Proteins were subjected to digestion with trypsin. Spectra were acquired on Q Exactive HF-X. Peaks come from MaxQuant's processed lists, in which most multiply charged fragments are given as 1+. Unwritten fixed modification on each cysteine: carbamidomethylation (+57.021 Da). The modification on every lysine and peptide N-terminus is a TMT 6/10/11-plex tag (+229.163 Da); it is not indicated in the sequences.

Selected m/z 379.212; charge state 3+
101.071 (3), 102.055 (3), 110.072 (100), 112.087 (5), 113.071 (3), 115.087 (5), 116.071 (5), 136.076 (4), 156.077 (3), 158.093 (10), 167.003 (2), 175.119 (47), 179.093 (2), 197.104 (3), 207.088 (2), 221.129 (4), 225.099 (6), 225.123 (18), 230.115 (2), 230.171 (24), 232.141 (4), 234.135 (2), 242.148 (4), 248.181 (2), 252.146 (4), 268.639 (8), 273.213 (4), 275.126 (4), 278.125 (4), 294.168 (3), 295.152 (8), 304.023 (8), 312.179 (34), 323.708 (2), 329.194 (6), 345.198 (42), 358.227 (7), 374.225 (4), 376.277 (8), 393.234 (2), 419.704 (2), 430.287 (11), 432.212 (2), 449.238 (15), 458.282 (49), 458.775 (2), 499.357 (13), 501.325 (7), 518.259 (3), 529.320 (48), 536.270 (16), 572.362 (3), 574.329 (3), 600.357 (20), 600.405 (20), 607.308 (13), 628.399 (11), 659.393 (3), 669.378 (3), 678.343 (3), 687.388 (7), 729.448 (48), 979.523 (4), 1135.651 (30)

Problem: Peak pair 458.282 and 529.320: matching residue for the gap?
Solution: The difference is 71.038, which corresponds to alanine (A), residue mass 71.037.

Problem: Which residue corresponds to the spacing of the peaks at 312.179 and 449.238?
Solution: The observed gap, 137.059, agrees with the residue mass of histidine (H), 137.059.

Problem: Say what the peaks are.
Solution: 175.119 is y1 | 312.179 is y2 | 449.238 is y3 | 225.123 is y3++ | 536.270 is y4 | 268.639 is y4++ | 607.308 is y5 | 678.343 is y6 | 345.198 is b1 | 458.282 is b2 | 529.320 is b3 | 600.357 is b4 | 687.388 is b5 | 158.093 is y1-NH3 | 294.168 is y2-H2O | 295.152 is y2-NH3 | 432.212 is y3-NH3 | 518.259 is y4-H2O | 669.378 is b5-H2O | 430.287 is a2 | 501.325 is a3 | 572.362 is a4 | 659.393 is a5 | 197.104 is internal-SH-CO | 207.088 is internal-SH-H2O | 225.099 is internal-SH | 230.115 is internal-AAS | 275.126 is internal-HH | 110.072 is immonium H | 112.087 is immonium R-NH3 | 230.171 is tag ion

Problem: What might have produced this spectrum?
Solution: DLAASHHR (confidence 0.99)

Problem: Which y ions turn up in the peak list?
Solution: y1, y2, y3, y4, y5 and y6.

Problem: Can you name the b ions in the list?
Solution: b1, b2, b3, b4 and b5.

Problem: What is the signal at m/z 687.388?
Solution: m/z 687.388 is assigned as b5, that is, the first 5 residues (DLAAS), charge 1+.